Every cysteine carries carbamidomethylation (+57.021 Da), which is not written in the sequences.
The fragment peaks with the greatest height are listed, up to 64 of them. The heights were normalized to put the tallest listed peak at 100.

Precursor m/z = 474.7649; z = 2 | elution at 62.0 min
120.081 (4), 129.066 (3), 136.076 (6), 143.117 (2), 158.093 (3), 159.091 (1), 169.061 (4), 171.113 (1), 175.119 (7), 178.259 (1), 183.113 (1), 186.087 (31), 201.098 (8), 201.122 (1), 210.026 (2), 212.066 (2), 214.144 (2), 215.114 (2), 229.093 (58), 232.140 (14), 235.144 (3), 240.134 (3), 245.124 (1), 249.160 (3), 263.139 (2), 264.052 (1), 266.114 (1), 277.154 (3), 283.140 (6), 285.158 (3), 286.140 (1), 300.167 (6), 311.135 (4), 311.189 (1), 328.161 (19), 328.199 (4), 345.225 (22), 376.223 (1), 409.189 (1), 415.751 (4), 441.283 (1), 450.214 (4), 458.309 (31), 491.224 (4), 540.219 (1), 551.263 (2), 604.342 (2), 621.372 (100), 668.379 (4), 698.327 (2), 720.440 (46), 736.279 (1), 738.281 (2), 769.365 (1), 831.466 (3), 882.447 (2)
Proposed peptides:
#1 (carb)-GQVYILGR - fairly confident, 90%
Mods: carbamylation on the N-terminus | Calculated mass: 947.5189 Da | Precursor mass error: -3.8 ppm | Share of listed intensity explained: 80% | Cleavages seen: 6 of 7 | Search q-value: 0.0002 | Protein match: Argininosuccinate synthase (Ass1, P16460)
Fragment matches:
120.081 4 ?
129.066 3 ?
136.076 6 imm Y
143.117 2 internal-LG-CO
158.093 3 y1-NH3
159.091 1 ?
169.061 4 ?
171.113 1 internal-LG
175.119 7 y1
178.259 1 ?
183.113 1 ?
186.087 31 ?
201.098 8 a2
201.122 1 ?
210.026 2 ?
212.066 2 b2-NH3
214.144 2 ?
215.114 2 y2-NH3
229.093 58 b2
232.140 14 y2
235.144 3 internal-VY-CO
240.134 3 ?
245.124 1 ?
249.160 3 internal-YI-CO
263.139 2 internal-VY
264.052 1 ?
266.114 1 ?
277.154 3 internal-YI
283.140 6 ?
285.158 3 ?
286.140 1 ?
300.167 6 a3
311.135 4 b3-NH3
311.189 1 y5^2
328.161 19 b3
328.199 4 y3-NH3
345.225 22 y3
376.223 1 internal-VYI
409.189 1 ?
415.751 4 ?
441.283 1 y4-NH3
450.214 4 ?
458.309 31 y4
491.224 4 b4
540.219 1 ?
551.263 2 ?
604.342 2 y5-NH3
621.372 100 y5
668.379 4 ?
698.327 2 ?
720.440 46 y6
736.279 1 ?
738.281 2 ?
769.365 1 ?
831.466 3 y7-NH3
882.447 2 ?

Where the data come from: Biological source: Mus musculus. Sample conditions: material: kidney; time: adult; extract: 80S ribosome (monosome) proteins. Enzymatic digestion was performed using trypsin. Fragment spectra were generated by HCD and measured on Orbitrap Fusion Lumos.